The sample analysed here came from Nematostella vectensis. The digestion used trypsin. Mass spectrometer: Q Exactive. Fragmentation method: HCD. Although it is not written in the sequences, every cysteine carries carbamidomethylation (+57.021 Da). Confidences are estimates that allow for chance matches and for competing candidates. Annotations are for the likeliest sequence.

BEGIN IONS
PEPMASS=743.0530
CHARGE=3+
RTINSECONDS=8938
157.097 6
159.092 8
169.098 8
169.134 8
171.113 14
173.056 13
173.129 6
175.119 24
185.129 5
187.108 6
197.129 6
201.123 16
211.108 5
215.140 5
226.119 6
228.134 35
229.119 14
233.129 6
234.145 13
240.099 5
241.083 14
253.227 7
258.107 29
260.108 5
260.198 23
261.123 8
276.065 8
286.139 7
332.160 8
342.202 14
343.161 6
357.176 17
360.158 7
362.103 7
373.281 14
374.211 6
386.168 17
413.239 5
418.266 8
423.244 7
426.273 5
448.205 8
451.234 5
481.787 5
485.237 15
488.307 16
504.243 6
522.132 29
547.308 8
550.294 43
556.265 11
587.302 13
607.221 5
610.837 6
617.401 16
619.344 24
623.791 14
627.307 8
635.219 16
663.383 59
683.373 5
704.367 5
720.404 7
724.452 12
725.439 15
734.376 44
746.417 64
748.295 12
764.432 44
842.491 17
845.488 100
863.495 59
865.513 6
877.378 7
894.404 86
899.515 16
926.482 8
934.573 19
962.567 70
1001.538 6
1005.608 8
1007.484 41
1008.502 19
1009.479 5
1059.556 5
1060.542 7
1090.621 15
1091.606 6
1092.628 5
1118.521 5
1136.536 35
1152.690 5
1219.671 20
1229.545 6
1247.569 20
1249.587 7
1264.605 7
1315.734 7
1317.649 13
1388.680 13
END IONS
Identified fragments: 234.145 y2 +SK, 418.266 y4 +AL, 547.308 y5 +E, 842.491 y8 +PVV, 899.515 y9 +G, 1059.556 y10 +C, 587.302 y11^2 +N, 1317.649 y13 +GS, 1388.680 y14 +A, 157.097 b1 +[Carbamyl]-I, 386.168 b4 +GGD, 485.237 b5 +V, 556.265 b6 +A, 627.307 b7 +A, 201.123 y4-17^2, 413.239 y8-17^2
Interpretation: [Carbamyl]-IGGDVAALVAGSNCGPVVEALSK (30%); or none of these (70%)